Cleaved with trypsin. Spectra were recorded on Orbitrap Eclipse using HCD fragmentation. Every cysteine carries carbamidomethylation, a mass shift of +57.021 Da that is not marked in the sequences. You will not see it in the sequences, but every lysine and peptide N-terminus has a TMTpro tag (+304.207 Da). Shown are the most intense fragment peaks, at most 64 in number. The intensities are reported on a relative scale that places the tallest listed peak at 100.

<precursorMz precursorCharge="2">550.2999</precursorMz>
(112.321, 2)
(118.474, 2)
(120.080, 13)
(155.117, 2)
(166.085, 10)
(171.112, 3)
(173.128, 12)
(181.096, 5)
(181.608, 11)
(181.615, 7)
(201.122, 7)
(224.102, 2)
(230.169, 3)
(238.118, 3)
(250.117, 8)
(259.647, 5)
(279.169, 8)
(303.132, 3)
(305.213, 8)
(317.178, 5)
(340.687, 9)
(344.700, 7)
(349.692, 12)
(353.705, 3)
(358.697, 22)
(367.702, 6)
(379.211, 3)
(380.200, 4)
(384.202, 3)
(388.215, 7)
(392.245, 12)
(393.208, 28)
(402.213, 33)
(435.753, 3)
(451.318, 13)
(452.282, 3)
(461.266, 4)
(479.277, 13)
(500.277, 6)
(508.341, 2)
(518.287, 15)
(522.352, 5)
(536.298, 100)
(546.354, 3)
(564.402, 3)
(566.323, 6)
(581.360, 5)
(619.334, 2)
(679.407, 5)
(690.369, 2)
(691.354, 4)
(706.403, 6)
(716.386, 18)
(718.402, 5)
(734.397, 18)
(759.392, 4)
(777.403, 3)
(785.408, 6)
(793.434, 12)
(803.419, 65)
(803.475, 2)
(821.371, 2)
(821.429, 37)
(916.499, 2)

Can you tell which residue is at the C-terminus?
Phenylalanine, i.e. F.

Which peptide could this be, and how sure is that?
* SSGPTSLF	0.99

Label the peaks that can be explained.
120.08	F immonium
166.09	y1
173.13	int SL-CO
201.12	int SL
279.17	y2
305.21	tag ion
392.25	b1
461.27	b2-H2O
479.28	b2
518.29	b3-H2O
536.30	b3
706.40	a5
716.39	b5-H2O
734.40	b5
793.43	a6
803.42	b6-H2O
821.43	b6
916.50	b7-H2O

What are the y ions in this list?
y1 and y2.